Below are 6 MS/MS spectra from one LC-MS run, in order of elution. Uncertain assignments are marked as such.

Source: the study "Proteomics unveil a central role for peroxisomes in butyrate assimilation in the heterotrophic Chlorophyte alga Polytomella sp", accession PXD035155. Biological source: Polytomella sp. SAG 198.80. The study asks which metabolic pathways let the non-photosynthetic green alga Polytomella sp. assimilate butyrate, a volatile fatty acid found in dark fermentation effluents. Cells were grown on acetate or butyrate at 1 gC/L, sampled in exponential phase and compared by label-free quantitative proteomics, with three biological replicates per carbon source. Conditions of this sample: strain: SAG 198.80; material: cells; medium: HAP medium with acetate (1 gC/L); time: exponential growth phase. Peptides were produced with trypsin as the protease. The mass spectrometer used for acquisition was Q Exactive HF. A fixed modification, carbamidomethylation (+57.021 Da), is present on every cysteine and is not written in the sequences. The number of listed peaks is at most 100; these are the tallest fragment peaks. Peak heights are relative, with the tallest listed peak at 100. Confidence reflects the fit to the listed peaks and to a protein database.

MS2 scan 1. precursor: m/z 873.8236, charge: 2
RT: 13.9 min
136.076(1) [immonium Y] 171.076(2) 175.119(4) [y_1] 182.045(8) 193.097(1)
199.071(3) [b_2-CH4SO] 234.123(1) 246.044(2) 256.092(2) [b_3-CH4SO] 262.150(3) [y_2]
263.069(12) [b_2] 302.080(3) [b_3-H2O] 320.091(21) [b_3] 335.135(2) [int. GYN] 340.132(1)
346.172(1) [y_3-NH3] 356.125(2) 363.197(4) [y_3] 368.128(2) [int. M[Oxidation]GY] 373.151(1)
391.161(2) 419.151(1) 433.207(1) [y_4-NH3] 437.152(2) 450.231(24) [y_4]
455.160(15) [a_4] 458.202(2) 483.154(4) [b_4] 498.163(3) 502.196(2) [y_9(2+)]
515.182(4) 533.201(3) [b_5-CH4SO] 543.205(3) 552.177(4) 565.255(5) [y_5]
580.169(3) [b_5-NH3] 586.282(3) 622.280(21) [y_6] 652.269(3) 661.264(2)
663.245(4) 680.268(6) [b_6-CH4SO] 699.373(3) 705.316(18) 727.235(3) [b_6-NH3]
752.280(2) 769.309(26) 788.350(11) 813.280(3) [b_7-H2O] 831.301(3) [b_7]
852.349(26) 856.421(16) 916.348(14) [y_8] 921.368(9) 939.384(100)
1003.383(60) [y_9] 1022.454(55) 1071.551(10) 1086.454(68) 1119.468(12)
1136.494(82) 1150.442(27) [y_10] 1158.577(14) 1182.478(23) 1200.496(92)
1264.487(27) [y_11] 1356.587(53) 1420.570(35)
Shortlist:
  DM[Oxidation]GYNFSM[Dioxidation]MGDSTSR - 0.50
  DM[Oxidation]GYNFSMM[Dioxidation]GDSTSR - 0.40
The doubt is over which residue is modified.
Measured neutral mass: 1745.633 Da

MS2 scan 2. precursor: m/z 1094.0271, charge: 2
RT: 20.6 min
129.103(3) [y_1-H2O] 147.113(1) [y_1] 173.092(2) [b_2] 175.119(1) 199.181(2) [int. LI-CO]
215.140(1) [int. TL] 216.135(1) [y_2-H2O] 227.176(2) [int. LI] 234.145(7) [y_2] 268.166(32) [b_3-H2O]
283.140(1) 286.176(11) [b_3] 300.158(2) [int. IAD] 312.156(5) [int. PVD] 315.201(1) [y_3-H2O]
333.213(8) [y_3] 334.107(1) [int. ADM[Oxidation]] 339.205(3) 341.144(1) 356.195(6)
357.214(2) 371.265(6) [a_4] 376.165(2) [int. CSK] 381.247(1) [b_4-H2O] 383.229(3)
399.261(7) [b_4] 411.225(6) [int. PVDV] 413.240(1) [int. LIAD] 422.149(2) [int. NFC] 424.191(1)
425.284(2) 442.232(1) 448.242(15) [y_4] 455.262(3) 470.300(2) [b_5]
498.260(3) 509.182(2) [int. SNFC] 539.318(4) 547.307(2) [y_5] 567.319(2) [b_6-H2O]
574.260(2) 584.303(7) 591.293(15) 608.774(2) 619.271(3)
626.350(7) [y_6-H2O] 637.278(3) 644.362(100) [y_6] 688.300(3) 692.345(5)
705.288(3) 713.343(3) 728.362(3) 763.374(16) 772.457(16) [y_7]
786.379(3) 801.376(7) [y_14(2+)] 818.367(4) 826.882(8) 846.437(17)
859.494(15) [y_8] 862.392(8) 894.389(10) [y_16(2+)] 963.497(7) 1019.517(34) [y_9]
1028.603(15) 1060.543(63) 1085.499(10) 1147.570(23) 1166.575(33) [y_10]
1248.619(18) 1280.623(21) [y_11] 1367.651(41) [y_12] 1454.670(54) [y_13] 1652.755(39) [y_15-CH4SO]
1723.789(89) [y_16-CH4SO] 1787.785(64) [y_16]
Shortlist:
  ATLIADM[Oxidation]SSNFCSKPVDVSK picked at isotope +1 - 0.99
Backbone bonds with an ion: 18 of 19; Measured neutral mass: 2186.040 Da (M+1 peak)

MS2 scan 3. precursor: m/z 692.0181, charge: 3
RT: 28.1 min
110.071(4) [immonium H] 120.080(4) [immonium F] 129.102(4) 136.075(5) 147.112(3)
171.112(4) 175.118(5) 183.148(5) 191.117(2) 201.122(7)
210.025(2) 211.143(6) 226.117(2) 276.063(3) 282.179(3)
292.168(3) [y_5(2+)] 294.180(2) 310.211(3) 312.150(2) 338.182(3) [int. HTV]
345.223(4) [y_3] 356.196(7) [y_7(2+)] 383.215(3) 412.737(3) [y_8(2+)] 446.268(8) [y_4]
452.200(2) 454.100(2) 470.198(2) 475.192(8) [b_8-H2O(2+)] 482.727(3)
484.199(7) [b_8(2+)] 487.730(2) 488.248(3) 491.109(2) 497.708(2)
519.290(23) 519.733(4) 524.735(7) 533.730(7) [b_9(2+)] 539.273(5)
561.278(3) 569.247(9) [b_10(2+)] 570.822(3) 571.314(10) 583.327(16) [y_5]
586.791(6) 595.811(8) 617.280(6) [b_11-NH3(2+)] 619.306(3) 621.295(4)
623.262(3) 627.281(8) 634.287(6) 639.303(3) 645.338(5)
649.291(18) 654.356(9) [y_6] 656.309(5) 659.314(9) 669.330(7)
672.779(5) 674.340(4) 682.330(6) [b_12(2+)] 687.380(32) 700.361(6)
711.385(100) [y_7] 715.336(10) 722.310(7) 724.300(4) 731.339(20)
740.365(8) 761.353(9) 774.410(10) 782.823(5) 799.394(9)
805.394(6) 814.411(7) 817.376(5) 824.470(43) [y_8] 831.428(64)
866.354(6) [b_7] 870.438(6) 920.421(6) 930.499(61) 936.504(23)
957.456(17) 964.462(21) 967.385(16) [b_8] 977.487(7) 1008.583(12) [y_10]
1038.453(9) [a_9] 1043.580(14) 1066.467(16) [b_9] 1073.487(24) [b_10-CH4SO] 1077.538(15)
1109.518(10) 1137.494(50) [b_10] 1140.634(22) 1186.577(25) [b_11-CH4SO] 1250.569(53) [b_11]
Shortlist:
  M[Oxidation]GFNDRETVALIGAHTVGR[Methyl] - 0.55
Measured neutral mass: 2073.032 Da

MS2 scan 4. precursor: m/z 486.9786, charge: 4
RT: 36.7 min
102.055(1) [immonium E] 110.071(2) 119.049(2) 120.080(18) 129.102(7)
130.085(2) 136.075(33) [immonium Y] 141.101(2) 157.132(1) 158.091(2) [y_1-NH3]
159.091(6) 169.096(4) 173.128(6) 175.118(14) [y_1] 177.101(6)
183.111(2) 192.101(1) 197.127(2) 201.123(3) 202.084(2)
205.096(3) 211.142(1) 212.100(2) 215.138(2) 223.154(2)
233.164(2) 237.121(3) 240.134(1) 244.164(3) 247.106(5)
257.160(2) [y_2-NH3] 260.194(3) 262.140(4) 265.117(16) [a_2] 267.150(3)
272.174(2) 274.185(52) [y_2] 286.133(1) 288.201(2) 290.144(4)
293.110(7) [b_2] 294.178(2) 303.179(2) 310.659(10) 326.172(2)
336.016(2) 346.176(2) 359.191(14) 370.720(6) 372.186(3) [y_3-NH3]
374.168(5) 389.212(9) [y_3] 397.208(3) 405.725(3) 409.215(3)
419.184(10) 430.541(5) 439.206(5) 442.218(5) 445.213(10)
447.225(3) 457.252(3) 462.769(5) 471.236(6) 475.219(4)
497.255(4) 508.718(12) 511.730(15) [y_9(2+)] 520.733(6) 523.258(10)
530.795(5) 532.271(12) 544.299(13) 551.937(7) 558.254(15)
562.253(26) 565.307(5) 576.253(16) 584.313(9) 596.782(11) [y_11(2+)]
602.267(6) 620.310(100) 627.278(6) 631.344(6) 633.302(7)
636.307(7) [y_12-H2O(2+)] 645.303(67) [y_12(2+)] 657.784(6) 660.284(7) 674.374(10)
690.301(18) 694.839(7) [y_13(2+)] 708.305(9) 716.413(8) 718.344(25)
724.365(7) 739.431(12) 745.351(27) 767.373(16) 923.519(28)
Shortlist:
  YEYTVPAVPGAQEIDVR + a calcium ion in place of two protons (+37.947 Da) (site open) - 0.90
Measured neutral mass: 1943.885 Da

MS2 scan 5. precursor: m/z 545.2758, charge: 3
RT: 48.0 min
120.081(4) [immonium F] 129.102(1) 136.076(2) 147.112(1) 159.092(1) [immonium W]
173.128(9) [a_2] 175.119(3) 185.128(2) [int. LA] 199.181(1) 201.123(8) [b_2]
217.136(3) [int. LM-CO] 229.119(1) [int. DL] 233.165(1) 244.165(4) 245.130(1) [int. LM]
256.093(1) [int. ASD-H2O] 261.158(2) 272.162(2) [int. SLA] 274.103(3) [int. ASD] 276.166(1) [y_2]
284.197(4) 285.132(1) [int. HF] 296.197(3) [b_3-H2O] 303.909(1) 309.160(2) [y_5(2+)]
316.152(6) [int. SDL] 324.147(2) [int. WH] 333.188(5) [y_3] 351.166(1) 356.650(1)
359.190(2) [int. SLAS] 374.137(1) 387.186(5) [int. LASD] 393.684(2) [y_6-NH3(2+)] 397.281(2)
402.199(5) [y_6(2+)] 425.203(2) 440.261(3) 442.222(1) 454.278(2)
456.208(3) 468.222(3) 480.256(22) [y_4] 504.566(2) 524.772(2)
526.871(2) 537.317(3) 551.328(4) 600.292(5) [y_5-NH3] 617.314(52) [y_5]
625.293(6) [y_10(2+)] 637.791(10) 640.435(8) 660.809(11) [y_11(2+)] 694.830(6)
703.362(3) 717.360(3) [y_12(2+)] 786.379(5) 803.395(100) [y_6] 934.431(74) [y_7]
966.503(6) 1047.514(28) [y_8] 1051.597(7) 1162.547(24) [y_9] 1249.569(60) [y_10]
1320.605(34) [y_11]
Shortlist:
  ISLASDLMWHFGSR[Methyl] - 0.65
Measured neutral mass: 1632.806 Da

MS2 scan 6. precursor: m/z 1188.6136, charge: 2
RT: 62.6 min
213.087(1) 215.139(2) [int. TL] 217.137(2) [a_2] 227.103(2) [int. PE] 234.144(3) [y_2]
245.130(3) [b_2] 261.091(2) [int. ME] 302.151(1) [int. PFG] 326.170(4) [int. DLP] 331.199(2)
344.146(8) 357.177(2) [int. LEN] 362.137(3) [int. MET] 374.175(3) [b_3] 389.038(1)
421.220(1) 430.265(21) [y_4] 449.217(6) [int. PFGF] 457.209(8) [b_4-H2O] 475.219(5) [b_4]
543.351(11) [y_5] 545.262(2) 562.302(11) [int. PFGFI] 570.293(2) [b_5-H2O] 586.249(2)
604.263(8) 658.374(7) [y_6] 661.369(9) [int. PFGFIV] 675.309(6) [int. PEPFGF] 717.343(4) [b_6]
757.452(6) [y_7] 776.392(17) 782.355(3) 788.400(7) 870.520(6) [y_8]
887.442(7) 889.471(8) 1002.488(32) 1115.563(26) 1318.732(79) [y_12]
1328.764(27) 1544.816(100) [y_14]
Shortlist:
  IMETLENPEPFGFIVDLPVSK picked at isotope +1 - 0.90
  IMETLEN[Deamidated]PEPFGFIVDLPVSK - 0.10
A deamidated peptide is hard to tell from a heavier isotope of the unmodified one.
Backbone bonds with an ion: 12 of 20; Measured neutral mass: 2375.213 Da (M+1 peak)